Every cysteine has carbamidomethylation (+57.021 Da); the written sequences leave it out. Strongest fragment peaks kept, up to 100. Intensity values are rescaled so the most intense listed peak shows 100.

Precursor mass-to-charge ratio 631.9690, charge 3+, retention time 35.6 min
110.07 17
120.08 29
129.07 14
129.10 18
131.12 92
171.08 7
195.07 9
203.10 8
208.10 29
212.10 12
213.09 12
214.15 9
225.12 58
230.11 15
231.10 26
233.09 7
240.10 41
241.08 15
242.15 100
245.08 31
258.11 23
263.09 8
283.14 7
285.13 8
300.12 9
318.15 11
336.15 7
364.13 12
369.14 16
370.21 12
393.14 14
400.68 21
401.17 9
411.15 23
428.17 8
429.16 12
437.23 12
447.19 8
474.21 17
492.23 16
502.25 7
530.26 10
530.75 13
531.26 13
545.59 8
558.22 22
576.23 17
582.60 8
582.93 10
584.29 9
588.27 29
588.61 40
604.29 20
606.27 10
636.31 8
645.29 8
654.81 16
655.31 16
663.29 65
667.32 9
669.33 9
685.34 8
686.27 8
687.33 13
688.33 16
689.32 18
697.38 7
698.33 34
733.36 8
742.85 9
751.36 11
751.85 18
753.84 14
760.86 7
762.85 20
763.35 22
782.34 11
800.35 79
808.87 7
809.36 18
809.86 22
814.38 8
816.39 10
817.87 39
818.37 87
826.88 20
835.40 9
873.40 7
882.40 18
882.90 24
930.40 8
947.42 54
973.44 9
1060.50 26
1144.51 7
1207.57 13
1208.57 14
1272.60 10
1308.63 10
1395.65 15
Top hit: LQQESTFLFHGNKTED, probability 0.99
Modifications: none; Formula: C83H124N22O29; Precursor mass error: -2.8 ppm; Explained intensity: 64%; Protein's organism: Homo sapiens; Precursor neutral mass: 1892.885 Da
Explained peaks: 110.07 -> imm H, 120.08 -> imm F, 203.10 -> int. TE-CO, 213.09 -> int. TE-H2O, 214.15 -> a2, 225.12 -> b2-NH3, 230.11 -> int. QE-CO, 231.10 -> int. TE, 240.10 -> int. QE-H2O, 242.15 -> b2, 245.08 -> y2-H2O, 258.11 -> int. QE, 263.09 -> y2, 285.13 -> int. FH, 318.15 -> int. STF-H2O, 336.15 -> int. STF, 364.13 -> y3, 370.21 -> b3, 400.68 -> y7++, 437.23 -> int. HGNK, 474.21 -> y8++, 492.23 -> y4, 530.75 -> y9++, 531.26 -> y9++ M+1, 604.29 -> y10++, 606.27 -> y5, 636.31 -> b11-NH3++, 645.29 -> y6-H2O, 654.81 -> y11++, 655.31 -> y11++ M+1, 663.29 -> y6, 687.33 -> b6, 689.32 -> y12-H2O++, 698.33 -> y12++, 753.84 -> y13-H2O++, 762.85 -> y13++, 763.35 -> y13++ M+1, 782.34 -> y7-H2O, 800.35 -> y7, 816.39 -> b7-H2O, 817.87 -> y14-H2O++, 818.37 -> y14-NH3++, 826.88 -> y14++, 882.40 -> y15-NH3++, 882.90 -> y15-NH3++ M+1, 930.40 -> y8-NH3, 947.42 -> y8, 1060.50 -> y9, 1207.57 -> y10, 1208.57 -> y10 M+1, 1308.63 -> y11, 1395.65 -> y12

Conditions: Origin (species): Homo sapiens. Fragment ions were generated by HCD.